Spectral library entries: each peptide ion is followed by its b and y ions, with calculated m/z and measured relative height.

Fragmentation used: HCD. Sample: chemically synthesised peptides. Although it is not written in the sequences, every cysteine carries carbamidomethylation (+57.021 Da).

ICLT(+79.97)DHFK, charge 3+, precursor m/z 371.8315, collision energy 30
	147.113|999 y1
	274.122|539 b2
	294.181|879 y2
	431.240|709 y3
	546.267|370 y4

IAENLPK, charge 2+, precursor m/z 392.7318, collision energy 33
	147.113|110 y1
	185.128|90 b2
	244.166|999 y2
	357.250|90 y3
	428.214|70 b4
	471.293|80 y4
	600.335|160 y5
	671.372|460 y6

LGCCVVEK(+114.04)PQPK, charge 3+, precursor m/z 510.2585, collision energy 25
	147.113|70 y1
	171.113|140 b2
	235.142|70 y4++
	244.166|370 y2
	331.143|60 b3
	356.211|140 y5++
	420.732|130 y6++
	469.277|999 y4
	470.267|320 y7++
	491.174|90 b4
	530.749|80 b8++
	579.276|70 b9++
	590.242|390 b5
	599.816|130 y9++
	679.831|390 y10++
	689.311|180 b6
	708.342|819 y11++
	711.415|260 y5
	840.457|509 y6
	939.526|250 y7
	1038.594|70 y8
	1060.491|40 b8
	1198.625|20 y9

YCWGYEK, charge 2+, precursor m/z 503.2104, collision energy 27
	147.113|80 y1
	276.155|60 y2
	324.101|390 b2
	421.679|120 y6++
	439.219|60 y3
	496.240|290 y4
	510.181|20 b3
	567.202|30 b4
	682.320|999 y5
	842.350|430 y6

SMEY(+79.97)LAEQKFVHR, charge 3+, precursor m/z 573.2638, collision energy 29
	175.119|130 y1
	219.080|180 b2
	312.178|150 y2
	343.708|20 y5++
	348.122|40 b3
	407.738|30 y6++
	411.246|130 y3
	472.259|40 y7++
	507.778|150 y8++
	558.315|260 y4
	564.320|210 y9++
	591.152|40 b4
	685.834|410 y10++
	704.236|10 b5
	750.356|999 y11++
	814.468|130 y6
	815.876|90 y12++
	943.511|90 y7
	1014.548|80 y8
	1127.632|30 y9

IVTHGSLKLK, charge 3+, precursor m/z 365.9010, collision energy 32
	147.113|539 y1
	213.160|60 b2
	260.197|270 y2
	388.292|120 y3
	391.748|999 y7++
	442.272|340 y8++
	491.806|130 y9++
	501.376|50 y4
	588.408|80 y5
	595.320|90 b6
	645.429|739 y6
	782.488|190 y7
	836.499|30 b8
	883.536|30 y8

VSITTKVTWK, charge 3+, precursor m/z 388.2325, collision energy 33
	147.113|869 y1
	187.108|260 b2
	331.205|200 y5++
	333.192|440 y2
	381.729|110 y6++
	432.253|380 y7++
	434.240|649 y3
	488.795|70 y8++
	532.311|240 y9++
	533.308|480 y4
	661.403|350 y5
	762.451|440 y6
	863.499|999 y7

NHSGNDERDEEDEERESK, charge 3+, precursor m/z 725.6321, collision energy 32
	234.145|20 y2
	252.109|470 b2
	339.141|60 b3
	519.289|20 y4
	625.232|90 b6
	642.248|30 b11++
	648.331|40 y5
	699.761|50 b12++
	711.311|60 y11++
	775.832|500 y12++
	777.374|90 y6
	890.367|40 y14++
	892.401|40 y7
	910.376|60 b8
	918.878|350 y15++
	962.394|999 y16++
	971.376|20 b16++
	1021.443|20 y8
	1150.486|20 y9

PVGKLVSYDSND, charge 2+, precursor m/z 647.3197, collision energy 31
	134.045|80 y1
	197.128|699 b2
	248.088|729 y2
	254.150|130 b3
	335.120|320 y3
	382.245|549 b4
	450.147|150 y4
	480.263|410 b9++
	495.329|659 b5
	523.779|170 b10++
	580.801|100 b11++
	594.397|999 b6
	613.210|90 y5
	681.429|350 b7
	700.242|170 y6
	799.310|70 y7
	844.493|290 b8
	959.520|400 b9
	1046.552|300 b10
	1097.511|589 y10
	1196.579|230 y11

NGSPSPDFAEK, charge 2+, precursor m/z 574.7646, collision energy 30
	147.113|70 y1
	172.072|290 b2
	259.104|200 b3
	276.155|20 y2
	347.193|30 y3
	353.674|40 y6++
	445.716|320 y8++
	489.232|60 y9++
	494.261|90 y4
	609.288|20 y5
	706.341|390 y6
	793.373|150 y7
	890.425|999 y8
	977.457|70 y9
	1034.479|30 y10

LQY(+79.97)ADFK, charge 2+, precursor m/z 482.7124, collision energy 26
	147.113|140 y1
	242.150|340 b2
	294.181|939 y2
	409.208|50 y3
	426.170|160 y6++
	480.245|110 y4
	485.180|120 b3
	556.217|40 b4
	671.244|310 b5
	723.275|999 y5
	818.312|10 b6
	851.333|320 y6

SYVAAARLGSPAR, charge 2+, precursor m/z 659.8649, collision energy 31
	175.119|999 y1
	251.103|782 b2
	350.171|434 b3
	414.246|130 y8++
	421.208|304 b4
	485.283|217 y10++
	492.245|217 b5
	534.817|348 y11++
	563.282|261 b6
	756.448|174 y7
	827.485|217 y8
	898.522|217 y9
	969.559|217 y10
	1144.611|348 b12

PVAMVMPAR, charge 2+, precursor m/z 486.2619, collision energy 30
	175.119|70 y1
	197.128|290 b2
	268.166|220 b3
	343.209|80 y3
	399.206|50 b4
	474.249|160 y4
	498.274|20 b5
	573.318|210 y5
	629.315|50 b6
	704.358|260 y6
	775.395|999 y7
	874.464|210 y8